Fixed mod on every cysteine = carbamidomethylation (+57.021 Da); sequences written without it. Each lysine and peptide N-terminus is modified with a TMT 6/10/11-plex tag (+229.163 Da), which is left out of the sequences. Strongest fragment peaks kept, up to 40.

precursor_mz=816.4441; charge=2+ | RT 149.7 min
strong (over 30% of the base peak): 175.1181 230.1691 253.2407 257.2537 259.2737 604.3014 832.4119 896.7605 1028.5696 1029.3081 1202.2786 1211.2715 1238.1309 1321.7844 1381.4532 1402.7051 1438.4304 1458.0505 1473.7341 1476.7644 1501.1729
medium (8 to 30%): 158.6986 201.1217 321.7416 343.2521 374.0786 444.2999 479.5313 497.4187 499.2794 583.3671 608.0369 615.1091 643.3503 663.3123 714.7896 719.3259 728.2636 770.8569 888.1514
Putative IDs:
  LTLQDIDNISDR, confident, 99%
Elemental formula: C66[13C]4H119N18[15N]O25 | Intensity explained: 24% | Protein match: Plexin A (MGAL_10B043622, A0A8B6HHP8) | Residues: 759-770 | Precursor neutral mass: 1630.874 Da
Assigned peaks: 175.1181 -> y1 | 604.3014 -> y5 | 719.3259 -> y6 | 832.4119 -> y7 | 343.2521 -> b1 | 444.2999 -> b2 | 1028.5696 -> b7 | 230.1691 -> intact tag

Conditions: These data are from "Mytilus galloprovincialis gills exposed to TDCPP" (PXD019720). Material from Mytilus galloprovincialis was analysed. Recorded for this sample: run type: fraction series; material: gills; mixed conditions: control, solvent control (acetone) and TDCPP 10 µg/L at 7 and 28 days; extract: high pH reversed-phase peptide fraction; fraction: fraction 3. Digested with trypsin. The mass spectrometer was LTQ Orbitrap Elite.